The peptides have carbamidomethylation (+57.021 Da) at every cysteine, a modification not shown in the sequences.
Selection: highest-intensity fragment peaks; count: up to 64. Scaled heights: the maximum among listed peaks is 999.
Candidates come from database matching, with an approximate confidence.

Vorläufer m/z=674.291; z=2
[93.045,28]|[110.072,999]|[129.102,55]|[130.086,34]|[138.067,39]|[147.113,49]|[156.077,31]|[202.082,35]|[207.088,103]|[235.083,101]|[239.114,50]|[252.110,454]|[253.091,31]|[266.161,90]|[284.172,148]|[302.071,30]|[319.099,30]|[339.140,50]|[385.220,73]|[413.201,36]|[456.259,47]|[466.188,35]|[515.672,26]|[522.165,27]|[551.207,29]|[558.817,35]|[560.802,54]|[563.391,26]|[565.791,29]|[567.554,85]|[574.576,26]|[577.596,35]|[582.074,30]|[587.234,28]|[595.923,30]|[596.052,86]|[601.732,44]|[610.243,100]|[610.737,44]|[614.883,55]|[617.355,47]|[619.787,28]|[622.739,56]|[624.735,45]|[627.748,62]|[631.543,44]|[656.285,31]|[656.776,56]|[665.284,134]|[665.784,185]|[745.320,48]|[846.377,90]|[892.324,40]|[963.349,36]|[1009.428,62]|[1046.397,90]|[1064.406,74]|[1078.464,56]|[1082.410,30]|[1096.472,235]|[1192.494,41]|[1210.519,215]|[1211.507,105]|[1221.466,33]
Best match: HNSYTCEATHK 99%
PTMs: only the fixed ones
Matched intensity: 67%
Bond coverage: 9 of 10
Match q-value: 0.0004
Neutral mass: 1346.567 Da
Peak assignments: 110.072 is imm H, 129.102 is y1-H2O, 130.086 is y1-NH3, 147.113 is y1, 202.082 is internal NS, 235.083 is b2-NH3, 239.114 is internal TH, 252.110 is b2, 266.161 is y2-H2O, 284.172 is y2, 339.140 is b3, 385.220 is y3, 456.259 is y4, 665.284 is p-H2O++, 665.784 is p-NH3++, 745.320 is y6, 846.377 is y7, 892.324 is b7, 963.349 is b8, 1009.428 is y8, 1046.397 is b9-H2O, 1064.406 is b9, 1078.464 is y9-H2O, 1096.472 is y9, 1192.494 is y10-H2O, 1210.519 is y10

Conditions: The sample derives from Mus musculus. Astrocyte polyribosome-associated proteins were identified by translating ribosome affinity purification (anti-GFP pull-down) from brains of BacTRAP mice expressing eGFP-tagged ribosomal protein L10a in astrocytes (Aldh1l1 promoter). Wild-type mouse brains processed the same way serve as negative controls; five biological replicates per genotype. Digestion was done with trypsin. Acquisition: HCD on Q Exactive HF.